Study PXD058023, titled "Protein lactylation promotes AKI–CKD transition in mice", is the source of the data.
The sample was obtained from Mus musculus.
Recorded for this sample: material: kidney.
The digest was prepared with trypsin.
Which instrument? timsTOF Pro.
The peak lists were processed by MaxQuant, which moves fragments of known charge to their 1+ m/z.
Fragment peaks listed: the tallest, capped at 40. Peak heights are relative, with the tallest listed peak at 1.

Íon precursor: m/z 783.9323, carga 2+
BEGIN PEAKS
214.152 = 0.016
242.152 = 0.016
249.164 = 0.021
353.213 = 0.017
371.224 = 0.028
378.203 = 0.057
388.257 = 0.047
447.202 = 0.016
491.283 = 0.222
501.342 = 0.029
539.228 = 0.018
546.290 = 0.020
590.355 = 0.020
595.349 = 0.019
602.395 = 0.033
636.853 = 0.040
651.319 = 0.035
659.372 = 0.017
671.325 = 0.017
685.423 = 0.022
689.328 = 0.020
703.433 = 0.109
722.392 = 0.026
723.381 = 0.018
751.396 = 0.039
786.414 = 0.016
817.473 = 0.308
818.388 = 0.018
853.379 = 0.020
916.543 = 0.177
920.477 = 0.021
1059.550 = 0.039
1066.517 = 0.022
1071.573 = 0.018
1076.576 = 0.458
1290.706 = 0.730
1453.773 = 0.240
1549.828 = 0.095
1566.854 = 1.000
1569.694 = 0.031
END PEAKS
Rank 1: IYK(hib)C(cam)VNTTLQIK
How sure: probable
Chemical formula: C70H119N17O21S | Calculated mass: 1565.8487 Da | Error: +0.8 ppm | Protein: Adenylyl cyclase-associated protein 1 (Cap1, P40124) | Location: 352-363 | Observed mass: 1565.850 Da | Termini: one end was not made by the enzyme | Residues whose order the peaks leave open: Q10-K12
Peak labels: 214.152 LQ-CO internal, 242.152 LQ internal, 249.164 a2, 371.224 y3-NH3, 378.203 YK(hib) internal, 388.257 y3, 491.283 b3, 501.342 y4, 602.395 y5, 636.853 y10-H2O++, 651.319 b4, 685.423 y6-H2O, 703.433 y6, 817.473 y7, 916.543 y8, 1059.550 y9-NH3, 1066.517 b8, 1076.576 y9, 1290.706 y10, 1453.773 y11, 1566.854 prec